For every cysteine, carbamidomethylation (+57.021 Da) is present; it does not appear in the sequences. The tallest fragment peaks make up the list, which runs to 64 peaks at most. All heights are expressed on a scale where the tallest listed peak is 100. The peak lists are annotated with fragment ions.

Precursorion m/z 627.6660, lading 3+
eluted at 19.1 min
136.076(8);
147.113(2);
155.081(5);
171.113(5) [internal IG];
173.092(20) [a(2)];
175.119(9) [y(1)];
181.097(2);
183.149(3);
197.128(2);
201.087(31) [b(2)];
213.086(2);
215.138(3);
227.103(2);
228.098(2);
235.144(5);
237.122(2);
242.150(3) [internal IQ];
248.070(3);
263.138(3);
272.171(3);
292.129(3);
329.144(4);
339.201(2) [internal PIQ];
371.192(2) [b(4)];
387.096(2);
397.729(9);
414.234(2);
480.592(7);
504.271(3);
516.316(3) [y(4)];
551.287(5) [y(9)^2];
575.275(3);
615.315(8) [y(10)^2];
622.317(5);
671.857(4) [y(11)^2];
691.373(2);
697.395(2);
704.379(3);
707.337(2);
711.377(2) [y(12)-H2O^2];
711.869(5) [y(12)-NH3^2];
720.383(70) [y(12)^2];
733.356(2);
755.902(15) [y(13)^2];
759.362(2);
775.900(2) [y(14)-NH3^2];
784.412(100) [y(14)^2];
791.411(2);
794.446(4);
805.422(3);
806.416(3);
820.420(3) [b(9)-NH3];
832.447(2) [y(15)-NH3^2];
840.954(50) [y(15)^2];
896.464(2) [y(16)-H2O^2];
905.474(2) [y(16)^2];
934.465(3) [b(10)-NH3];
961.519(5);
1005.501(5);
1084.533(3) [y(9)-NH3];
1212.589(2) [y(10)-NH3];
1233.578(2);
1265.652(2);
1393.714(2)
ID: AEIGAPIQGNREELVER - very high
Chemical formula: C79H133N25O28
Calculated mass: 1879.9752 Da
Explained intensity: 74%
Order taken from the database: G9-E13, L14-E16

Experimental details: This sample is of Homo sapiens origin. Sample conditions: run type: fraction series; strain: Hep3B; material: cells; health: hepatocellular carcinoma; method: Q Exactive, data-dependent LC-MS/MS; fraction: fraction 21. For these spectra the fragmentation method was HCD.